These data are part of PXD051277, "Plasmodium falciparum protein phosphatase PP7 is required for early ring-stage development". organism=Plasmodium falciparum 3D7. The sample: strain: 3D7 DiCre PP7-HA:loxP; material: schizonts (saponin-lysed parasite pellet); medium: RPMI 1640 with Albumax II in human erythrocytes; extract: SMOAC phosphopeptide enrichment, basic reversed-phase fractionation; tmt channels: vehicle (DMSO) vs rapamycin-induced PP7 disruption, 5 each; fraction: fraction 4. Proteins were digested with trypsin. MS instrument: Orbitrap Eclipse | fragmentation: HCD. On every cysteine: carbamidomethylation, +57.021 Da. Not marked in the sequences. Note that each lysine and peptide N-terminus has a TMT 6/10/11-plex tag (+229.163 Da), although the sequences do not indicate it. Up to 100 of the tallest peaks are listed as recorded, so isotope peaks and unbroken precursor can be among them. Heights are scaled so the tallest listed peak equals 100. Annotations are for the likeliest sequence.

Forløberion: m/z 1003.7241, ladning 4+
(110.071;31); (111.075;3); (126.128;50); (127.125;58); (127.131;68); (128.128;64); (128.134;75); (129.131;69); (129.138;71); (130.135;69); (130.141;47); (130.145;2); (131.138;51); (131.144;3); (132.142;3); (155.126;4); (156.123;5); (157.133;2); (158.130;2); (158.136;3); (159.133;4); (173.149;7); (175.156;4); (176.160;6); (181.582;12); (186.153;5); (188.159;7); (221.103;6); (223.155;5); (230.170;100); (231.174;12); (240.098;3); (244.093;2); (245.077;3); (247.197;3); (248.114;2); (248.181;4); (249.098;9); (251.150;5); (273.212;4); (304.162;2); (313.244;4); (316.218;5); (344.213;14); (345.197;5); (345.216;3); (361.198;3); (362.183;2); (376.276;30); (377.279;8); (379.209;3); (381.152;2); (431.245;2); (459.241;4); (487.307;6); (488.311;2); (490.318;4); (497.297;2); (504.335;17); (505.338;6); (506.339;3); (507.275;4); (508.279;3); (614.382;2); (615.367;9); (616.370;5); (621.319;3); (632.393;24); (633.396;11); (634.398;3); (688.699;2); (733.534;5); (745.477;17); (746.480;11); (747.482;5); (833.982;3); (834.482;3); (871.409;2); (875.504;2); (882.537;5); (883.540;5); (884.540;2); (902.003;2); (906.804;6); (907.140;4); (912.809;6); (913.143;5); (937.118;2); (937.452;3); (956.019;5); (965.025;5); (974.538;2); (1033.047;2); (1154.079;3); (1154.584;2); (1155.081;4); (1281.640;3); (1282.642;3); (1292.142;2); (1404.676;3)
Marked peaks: 376.276 is y(1) +K; 504.335 is y(2) +Q; 632.393 is y(3) +Q; 745.477 is y(4) +L; 882.537 is y(5) +H; 344.213 is b(1) +N; 507.275 is b(2) +Y; 621.319 is b(3) +N; 487.307 is y(2)-NH3; 614.382 is y(3)-H2O; 615.367 is y(3)-NH3; 316.218 is a(1); 379.209 is int(QHL); 381.152 is int(DQH); 110.071 is imm H; 230.170 is whole tag; 126.128 is reporter; 127.125 is reporter; 127.131 is reporter; 128.128 is reporter; 128.134 is reporter; 129.131 is reporter; 129.138 is reporter; 130.135 is reporter; 130.141 is reporter; 130.145 is reporter; 131.138 is reporter; 131.144 is reporter; 111.075 is imm H iso1; 132.142 is reporter iso1; 231.174 is whole tag iso1; 345.216 is b(1) iso1; 377.279 is y(1) iso1; 488.311 is y(2)-NH3 iso1; 505.338 is y(2) iso1; 506.339 is y(2) iso2; 508.279 is b(2) iso1; 616.370 is y(3)-NH3 iso1; 633.396 is y(3) iso1; 634.398 is y(3) iso2; 746.480 is y(4) iso1; 747.482 is y(4) iso2; 883.540 is y(5) iso1; 884.540 is y(5) iso2
Shortlist: {"NYNSNKKET[Phospho]T[Phospho]DDEDEQQDQHLQQK": "80%", "NYNS[Phospho]NKKETT[Phospho]DDEDEQQDQHLQQK": "5%", "NYNS[Phospho]NKKET[Phospho]TDDEDEQQDQHLQQK": "5%"}
Protein match: Zinc finger protein, putative (PF3D7_1008100, Q8IJW2)
Residues: 1577-1600
Precursor neutral mass: 4010.867 Da